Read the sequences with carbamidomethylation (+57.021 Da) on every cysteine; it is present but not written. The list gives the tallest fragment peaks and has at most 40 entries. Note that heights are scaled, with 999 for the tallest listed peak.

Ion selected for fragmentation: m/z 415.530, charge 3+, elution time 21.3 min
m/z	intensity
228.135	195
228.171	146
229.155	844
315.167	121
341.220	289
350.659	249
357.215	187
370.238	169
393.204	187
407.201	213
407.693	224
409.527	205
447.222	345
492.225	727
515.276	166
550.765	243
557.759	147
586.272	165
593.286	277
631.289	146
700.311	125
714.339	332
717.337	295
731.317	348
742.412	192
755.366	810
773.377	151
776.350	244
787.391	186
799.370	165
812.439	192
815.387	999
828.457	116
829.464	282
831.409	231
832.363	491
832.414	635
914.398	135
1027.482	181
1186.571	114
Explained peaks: 815.387 y6, 550.765 y9^2 +GLD, 515.276 z4, 799.370 z6 +M[Oxidation]H, 914.398 z7 +D, 1027.482 z8 +L, 586.272 z10^2 +SG, 315.167 b4, 447.222 c5, 731.317 c7 +M[Oxidation]H, 832.363 c8 +T, 409.527 precursor-18^3
What it could be:
#1 GSGLDM[Oxidation]HTKPW (secure)
Modified residues: oxidation on M6; Chemical formula: C54H81N15O17S; Calculated mass: 1243.5656 Da; Share of listed intensity explained: 31%; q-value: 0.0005; Stretches of unproven order: M6-H7, K9-W11

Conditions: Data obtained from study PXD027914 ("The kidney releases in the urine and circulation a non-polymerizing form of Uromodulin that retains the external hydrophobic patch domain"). Biological source: Homo sapiens. Sample conditions: method: Orbitrap Fusion Lumos, chymotrypsin digest, EThcD. Peptides were generated by digestion with chymotrypsin. For these spectra the fragmentation method was EThcD.